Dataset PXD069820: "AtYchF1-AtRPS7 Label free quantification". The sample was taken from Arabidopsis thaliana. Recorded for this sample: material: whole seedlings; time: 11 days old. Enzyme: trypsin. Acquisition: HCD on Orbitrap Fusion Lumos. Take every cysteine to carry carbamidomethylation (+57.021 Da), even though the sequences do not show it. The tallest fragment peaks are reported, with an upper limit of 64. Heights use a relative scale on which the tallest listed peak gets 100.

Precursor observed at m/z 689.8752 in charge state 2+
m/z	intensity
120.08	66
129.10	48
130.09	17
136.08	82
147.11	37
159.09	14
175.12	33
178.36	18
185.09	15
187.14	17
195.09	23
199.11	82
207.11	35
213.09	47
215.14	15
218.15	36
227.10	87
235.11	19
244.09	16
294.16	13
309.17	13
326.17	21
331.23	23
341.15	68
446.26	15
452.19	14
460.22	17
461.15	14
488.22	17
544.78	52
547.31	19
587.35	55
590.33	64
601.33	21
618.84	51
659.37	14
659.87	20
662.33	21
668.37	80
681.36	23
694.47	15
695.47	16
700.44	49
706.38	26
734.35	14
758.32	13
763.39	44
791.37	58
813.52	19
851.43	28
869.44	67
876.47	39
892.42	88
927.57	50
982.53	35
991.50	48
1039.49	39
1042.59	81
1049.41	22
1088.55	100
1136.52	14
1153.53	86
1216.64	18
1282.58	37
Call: (carb)-VGHDNLIGEIIR
Assignment confidence: favoured
Assignments:
175.12	y1
309.17	a3
452.19	b4
587.35	y5
590.33	y10++
618.84	y11++
681.36	precursor-NH3++
700.44	y6
813.52	y7
927.57	y8
1042.59	y9